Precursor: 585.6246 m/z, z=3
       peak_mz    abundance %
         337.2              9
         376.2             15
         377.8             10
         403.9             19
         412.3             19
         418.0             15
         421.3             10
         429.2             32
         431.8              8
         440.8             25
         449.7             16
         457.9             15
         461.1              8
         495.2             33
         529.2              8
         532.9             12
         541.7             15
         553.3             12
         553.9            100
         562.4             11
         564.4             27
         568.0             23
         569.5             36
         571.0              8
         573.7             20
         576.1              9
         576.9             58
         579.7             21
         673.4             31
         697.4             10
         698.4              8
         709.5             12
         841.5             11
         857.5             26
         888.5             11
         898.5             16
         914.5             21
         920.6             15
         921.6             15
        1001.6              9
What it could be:
  [TMT6plex]-GHGSWSGPSPQC[Carbamidomethyl]LR (90%)
Modifications: a TMT 6/10/11-plex tag on the N-terminus and carbamidomethylation on C12
Calculated monoisotopic mass: 1753.8521 Da
Precursor error: -0.1 ppm
Matched intensity: 36%
Source protein: Complement receptor type 2 (CR2, P20023)
Residues: 768-781
Order not shown by the fragments: G1-W5, P8-S9, P10-R14
Annotated peaks: y7++ 429.2, y5 673.4, y7 857.5, b7-H2O++ 440.8, p-H2O+++ 579.7, y8 914.5, b7++ 449.7, b7 898.5, b9++ 541.7, y8++ 457.9, b9-H2O++ 532.9, b6 841.5, b5++ 377.8, b6++ 421.3, y9 1001.6, y5++ 337.2

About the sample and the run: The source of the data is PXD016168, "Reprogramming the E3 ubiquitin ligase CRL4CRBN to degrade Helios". Material from Homo sapiens was analysed. Conditions of this sample: run type: fraction series; strain: Jurkat; material: cells; health: T-cell acute lymphoblastic leukemia cell line; time: 4 hours; tmt channels: vehicle (DMSO) x3, ALV1 1 µM, ALV2 1 µM; fraction: 17. Digested with trypsin. Instrument: Orbitrap Fusion Lumos, CID. MS2 resolution: low (0.5 m/z tolerance).